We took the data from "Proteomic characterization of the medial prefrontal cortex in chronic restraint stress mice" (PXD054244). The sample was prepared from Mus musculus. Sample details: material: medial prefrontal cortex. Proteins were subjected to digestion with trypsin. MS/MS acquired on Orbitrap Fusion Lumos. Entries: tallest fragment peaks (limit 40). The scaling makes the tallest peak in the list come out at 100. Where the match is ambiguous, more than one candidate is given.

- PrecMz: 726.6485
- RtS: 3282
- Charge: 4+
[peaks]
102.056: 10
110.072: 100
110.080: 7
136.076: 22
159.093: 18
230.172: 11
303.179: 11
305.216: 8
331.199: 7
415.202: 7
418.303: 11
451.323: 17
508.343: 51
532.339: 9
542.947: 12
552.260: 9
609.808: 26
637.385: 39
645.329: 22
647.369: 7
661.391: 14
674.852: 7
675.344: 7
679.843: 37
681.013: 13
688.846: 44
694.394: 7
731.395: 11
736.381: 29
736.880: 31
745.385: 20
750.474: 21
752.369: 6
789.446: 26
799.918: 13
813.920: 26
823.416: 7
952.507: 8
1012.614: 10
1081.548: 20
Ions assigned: 451.323 [y1 +K[TMTpro]]; 508.343 [y2 +G]; 637.385 [y3 +E]; 750.474 [y4 +L]; 418.303 [b1 +[TMTpro]-L]; 532.339 [b2 +N]; 661.391 [b3 +E]; 789.446 [b4 +Q]; 952.507 [b5 +Y]; 1081.548 [b6 +E]; 609.808 [b7^2+ +H]; 645.329 [b8^2+ +A]; 688.846 [b9^2+ +S]; 745.385 [b10^2+ +I]; 813.920 [b11^2+ +H]; 542.947 [b11^3+]; 681.013 [b14^3+ +LWD]; 679.843 [b9-H2O^2+]; 736.381 [b10-H2O^2+]; 736.880 [b10-NH3^2+]; 415.202 [int LWD]; 552.260 [int HLWD]; 102.056 [imm(E)]; 110.072 [imm(H)]; 136.076 [imm(Y)]; 159.093 [imm(W)]; 305.216 [cleaved tag]
Peptide matches:
* [TMTpro]-LNEQYEHASIHLWDLLEGK[TMTpro] (very strong)
Calculated monoisotopic mass: 2902.5474 Da
Error: +6.0 ppm
Matched intensity: 85%
Protein match: Caprin-1 (Caprin1, Q60865)
Protein's organism: Mus musculus
Order taken from the database: L12-D14